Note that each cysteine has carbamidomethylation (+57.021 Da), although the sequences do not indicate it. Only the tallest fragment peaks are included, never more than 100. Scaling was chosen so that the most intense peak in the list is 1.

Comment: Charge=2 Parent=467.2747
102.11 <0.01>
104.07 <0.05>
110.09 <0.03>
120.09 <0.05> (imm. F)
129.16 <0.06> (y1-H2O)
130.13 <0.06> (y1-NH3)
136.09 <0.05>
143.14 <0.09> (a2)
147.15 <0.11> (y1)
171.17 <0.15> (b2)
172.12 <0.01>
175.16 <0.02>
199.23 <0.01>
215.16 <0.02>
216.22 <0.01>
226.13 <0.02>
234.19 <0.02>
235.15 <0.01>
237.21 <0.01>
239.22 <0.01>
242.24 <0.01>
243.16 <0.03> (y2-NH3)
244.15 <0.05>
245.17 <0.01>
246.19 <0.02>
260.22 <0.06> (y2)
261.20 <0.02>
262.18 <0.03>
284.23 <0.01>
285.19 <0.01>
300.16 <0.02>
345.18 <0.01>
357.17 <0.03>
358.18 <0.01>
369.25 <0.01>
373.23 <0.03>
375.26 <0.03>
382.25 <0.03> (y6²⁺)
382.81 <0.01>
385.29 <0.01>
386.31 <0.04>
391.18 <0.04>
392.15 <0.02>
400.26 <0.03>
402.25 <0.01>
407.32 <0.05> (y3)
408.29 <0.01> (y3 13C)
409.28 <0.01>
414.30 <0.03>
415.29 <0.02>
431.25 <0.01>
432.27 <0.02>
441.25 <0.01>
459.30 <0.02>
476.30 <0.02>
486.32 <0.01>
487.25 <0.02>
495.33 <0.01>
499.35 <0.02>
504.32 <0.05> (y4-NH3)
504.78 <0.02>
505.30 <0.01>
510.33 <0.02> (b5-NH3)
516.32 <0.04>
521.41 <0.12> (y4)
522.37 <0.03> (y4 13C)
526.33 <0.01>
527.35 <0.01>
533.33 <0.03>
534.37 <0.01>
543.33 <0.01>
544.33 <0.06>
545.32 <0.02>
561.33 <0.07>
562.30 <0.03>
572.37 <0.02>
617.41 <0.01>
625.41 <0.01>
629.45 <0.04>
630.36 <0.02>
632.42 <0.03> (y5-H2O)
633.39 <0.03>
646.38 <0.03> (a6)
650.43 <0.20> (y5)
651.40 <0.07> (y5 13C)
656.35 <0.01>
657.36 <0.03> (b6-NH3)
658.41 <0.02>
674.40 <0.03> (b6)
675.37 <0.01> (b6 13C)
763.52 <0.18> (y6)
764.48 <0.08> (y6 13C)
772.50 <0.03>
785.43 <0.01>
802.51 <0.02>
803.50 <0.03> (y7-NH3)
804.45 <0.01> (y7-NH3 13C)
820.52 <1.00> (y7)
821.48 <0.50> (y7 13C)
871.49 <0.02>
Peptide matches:
* IGLENFLK - 99%
Molecular formula: C44H72N10O12
Theoretical neutral mass: 932.5331 Da
Precursor mass error: +1.9 ppm
Explained intensity: 67%
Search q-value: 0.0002
Protein's organism: Nitrosopumilus maritimus
Observed mass: 932.535 Da
Order not shown by the fragments: none

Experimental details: The sample comes from Nitrosopumilus maritimus SCM1. Experimental condition: strain: SCM1; material: whole cells; medium: trace metal clean medium with 1 mM ammonia. The protease used was trypsin. These spectra were measured on Orbitrap Fusion. Low-resolution MS/MS; allow 0.5 m/z on fragment masses.